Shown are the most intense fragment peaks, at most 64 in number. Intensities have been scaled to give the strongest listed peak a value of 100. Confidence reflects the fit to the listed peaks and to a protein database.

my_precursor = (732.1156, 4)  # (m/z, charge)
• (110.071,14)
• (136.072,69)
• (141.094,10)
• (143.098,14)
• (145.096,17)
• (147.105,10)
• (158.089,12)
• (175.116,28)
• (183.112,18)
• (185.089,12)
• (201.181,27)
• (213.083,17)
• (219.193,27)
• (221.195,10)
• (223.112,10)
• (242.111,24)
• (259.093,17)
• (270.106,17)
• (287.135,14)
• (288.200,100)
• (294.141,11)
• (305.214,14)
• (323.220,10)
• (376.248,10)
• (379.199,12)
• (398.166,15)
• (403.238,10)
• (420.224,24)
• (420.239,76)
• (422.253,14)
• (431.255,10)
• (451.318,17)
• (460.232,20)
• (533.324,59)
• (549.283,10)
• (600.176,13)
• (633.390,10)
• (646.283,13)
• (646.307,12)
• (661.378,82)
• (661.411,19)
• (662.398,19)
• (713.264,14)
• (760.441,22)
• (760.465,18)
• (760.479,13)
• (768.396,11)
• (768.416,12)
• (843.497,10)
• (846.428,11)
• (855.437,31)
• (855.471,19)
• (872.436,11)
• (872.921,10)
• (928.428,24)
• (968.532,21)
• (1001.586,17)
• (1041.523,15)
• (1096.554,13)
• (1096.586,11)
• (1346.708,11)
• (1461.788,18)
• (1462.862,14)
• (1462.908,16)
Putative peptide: [iTRAQ8plex]-N[Deamidated]LQVTASYPDGQSYQLSHEVDLR
Confidence in the match: confident, 99%
Molecular formula: C120[13C]7H197N34[15N]O44; Monoisotopic mass: 2924.4459 Da; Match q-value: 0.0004; Source protein: Mannose glucose binding lectin (Q5UIQ0); Location: 98-120; Species: Arachis hypogaea; Order not shown by the fragments: T5-Y14, H18-V20
Matched peaks: 110.071: imm(H); 175.116: y1+; 270.106: PDG internal; 288.200: y2+; 305.214: cleaved tag; 398.166: PDGQ internal; 403.238: y3+; 420.239: b1+; 533.324: b2+; 633.390: a3+; 661.378: b3+; 760.441: b4+; 768.396: y6+; 843.497: b5-H2O+; 855.437: y7+; 968.532: y8+; 1096.586: y9+

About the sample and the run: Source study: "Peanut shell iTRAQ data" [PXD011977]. The origin of the sample is Arachis hypogaea. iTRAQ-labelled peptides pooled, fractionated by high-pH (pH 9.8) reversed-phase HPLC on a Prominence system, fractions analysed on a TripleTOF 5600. Proteolytic enzyme: trypsin. The instrument used was TripleTOF 5600.